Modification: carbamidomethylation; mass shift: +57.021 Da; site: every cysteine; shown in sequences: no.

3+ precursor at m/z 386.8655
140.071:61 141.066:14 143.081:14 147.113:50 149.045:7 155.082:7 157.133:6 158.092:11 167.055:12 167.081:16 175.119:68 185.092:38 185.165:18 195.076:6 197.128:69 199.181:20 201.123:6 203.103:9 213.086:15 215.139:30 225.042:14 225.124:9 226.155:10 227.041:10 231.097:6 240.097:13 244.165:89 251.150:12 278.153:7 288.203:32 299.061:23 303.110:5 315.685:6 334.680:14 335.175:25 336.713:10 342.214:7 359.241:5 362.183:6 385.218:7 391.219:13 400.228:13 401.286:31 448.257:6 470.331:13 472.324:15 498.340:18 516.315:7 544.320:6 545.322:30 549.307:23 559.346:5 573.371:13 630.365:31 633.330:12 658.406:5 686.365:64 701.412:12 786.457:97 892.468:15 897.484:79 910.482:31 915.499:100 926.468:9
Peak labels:
- y1, 147.113
- a2, 203.103
- b2-H2O, 213.086
- b2, 231.097
- y2, 278.153
- y6-H2O^2+, 334.680
- y3, 335.175
- y7-H2O^2+, 391.219
- y7^2+, 400.228
- y4, 448.257
- y5, 549.307
- y6, 686.365
- y8-H2O, 910.482
Match: ETELHTLGMK
Posterior probability: 0.99
Other candidates: nothing close
Chemical formula: C49H83N13O17S; Explained intensity: 19%; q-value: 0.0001; Protein match: Myosin-2 (myo-2, P12845); Location: 1100-1109; Observed mass: 1157.575 Da; Order not shown by the fragments: E1-T2

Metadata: The sample was sourced from Caenorhabditis elegans. The sample: material: whole worm lysate, RNA bait pulldown; time: gravid adult; medium: NGM plates with E. coli HB101. The protein sample was treated with trypsin for digestion. Acquisition was done on Q Exactive. Where isotope peaks gave a fragment's charge, it was converted to its singly charged m/z.